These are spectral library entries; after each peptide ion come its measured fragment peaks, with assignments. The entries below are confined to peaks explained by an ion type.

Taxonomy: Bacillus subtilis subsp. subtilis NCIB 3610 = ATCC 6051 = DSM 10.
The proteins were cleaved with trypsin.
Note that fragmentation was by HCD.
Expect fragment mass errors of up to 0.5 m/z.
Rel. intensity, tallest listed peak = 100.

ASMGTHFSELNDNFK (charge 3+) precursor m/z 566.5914
272.05 : 18 = b3-H2O
294.19 : 30 = y2
408.25 : 35 = y3
505.17 : 16 = y4-H2O
506.27 : 17 = y4-NH3
523.15 : 30 = y4
557.67 : 31 = y9++
616.95 : 20 = y10-H2O++
625.68 : 41 = y10++
637.15 : 51 = y5
638.22 : 18 = y5 isotope
676.54 : 23 = y11++
695.94 : 22 = y12-H2O++
704.91 : 76 = y12++
750.25 : 34 = y6
770.50 : 100 = y13++
804.94 : 20 = y14-H2O++
814.05 : 69 = y14++
966.42 : 66 = y8
967.58 : 30 = y8 isotope
1113.47 : 55 = y9
1114.63 : 42 = y9 isotope
Estimated confidence: secure, 99%